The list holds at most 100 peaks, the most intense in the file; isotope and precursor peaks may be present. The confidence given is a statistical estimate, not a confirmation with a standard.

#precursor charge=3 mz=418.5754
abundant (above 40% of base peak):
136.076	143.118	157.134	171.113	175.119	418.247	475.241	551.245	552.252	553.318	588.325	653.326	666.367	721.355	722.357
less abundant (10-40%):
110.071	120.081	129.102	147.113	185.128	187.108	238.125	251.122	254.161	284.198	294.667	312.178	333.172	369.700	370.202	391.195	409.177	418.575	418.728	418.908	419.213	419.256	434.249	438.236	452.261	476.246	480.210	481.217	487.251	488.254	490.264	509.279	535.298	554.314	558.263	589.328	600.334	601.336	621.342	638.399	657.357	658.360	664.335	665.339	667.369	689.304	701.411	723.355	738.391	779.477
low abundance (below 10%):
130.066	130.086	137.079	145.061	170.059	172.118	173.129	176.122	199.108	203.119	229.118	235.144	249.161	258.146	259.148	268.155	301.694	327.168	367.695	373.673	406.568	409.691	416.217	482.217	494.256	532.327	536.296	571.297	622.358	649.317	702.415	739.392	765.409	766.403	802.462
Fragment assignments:
y1+ 175.119
y2+ 312.178
y3+ 475.241
y3++ 238.125
y4+ 588.325
y4++ 294.667
y5+ 701.411
y6+ 802.462
b2+ 254.161
b4+ 452.261
b7+ 779.477
y4-NH3+ 571.297
b4-H2O+ 434.249
b5-H2O+ 535.298
b5-H2O++ 268.155
precursor+++ 418.575
immonium H 110.071
immonium Y 136.076
immonium Y iso1 137.079
y1+ iso1 176.122
precursor+++ iso1 418.908
y3+ iso1 476.246
b5-H2O+ iso1 536.296
y4+ iso1 589.328
y5+ iso1 702.415
Best match: RPPTTLLYHR
Match probability: 0.99
Modified residues: none
Calculated mass: 1252.7040 Da
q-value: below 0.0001
Order taken from the database: R1-P2, P3-T4

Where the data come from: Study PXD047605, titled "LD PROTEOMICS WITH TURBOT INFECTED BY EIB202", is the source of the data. Species sampled: Scophthalmus maximus. Sample conditions: material: liver lipid droplets; time: 48 hours post-injection; treatment: PBS injection (control). Enzyme used for proteolysis: trypsin. The spectra come from Q Exactive HF, and fragmentation was by HCD.